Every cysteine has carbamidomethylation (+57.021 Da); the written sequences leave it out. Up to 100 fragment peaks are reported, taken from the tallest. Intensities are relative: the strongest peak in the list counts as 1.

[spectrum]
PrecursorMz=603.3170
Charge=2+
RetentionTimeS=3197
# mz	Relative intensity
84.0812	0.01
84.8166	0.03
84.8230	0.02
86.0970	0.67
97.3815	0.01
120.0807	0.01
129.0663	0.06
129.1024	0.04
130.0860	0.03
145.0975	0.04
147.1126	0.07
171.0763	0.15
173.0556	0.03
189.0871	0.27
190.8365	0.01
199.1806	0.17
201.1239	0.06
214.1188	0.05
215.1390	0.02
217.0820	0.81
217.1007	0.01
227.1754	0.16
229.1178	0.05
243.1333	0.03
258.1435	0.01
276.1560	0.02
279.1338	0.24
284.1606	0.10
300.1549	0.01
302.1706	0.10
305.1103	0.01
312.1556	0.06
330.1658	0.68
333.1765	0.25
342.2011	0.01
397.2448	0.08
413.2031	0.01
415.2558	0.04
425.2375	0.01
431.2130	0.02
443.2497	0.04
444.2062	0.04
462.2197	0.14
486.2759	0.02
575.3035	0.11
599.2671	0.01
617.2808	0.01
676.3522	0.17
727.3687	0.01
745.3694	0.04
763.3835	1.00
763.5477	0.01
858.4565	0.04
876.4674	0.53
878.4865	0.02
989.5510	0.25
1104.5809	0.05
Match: TDLLSTLEGEK (confidence 99%)
PTMs: none
Molecular formula: C51H88N12O21
Mass error: +0.6 ppm
Cleavages seen: 10 of 10
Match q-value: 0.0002
Source protein: Myosin heavy chain, muscle (PSYICH_LOCUS1747, A0A9P0CBR1)
Species: Psylliodes chrysocephalus
Neutral mass: 1204.619 Da
Annotated peaks:
* 763.38 = y7+
* 217.08 = b2+
* 330.17 = b3+
* 86.10 = Imm-L/I
* 876.47 = y8+
* 189.09 = a2+
* 333.18 = y3+
* 989.55 = y9+
* 199.18 = internal LL-CO
* 676.35 = y6+
* 227.18 = internal LL
* 462.22 = y4+
* 575.30 = y5+
* 302.17 = a3+
* 147.11 = y1+
* 312.16 = b3-H2O+
* 201.12 = internal LS
* 229.12 = internal DL
* 1104.58 = y10+
* 415.26 = a4+
* 745.37 = y7-H2O+
* 858.46 = y8-H2O+
* 129.10 = y1-H2O+
* 444.21 = y4-H2O+
* 443.25 = b4+
* 130.09 = y1-NH3+
* 243.13 = internal LE
* 431.21 = internal STLE
* 215.14 = internal TL
* 486.28 = y9-H2O++
* 276.16 = y2+
* 342.20 = internal DLL
* 300.15 = internal LEG
* 84.08 = Imm-K-NH3
* 425.24 = b4-H2O+
* 258.14 = y2-H2O+

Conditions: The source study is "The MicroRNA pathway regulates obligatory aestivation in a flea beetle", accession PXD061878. The biological material was derived from Psylliodes chrysocephalus. Conditions of this sample: material: whole body, adult females (pool of 4). Proteins were subjected to digestion with trypsin. Fragmentation was carried out by HCD, with Q Exactive as the instrument.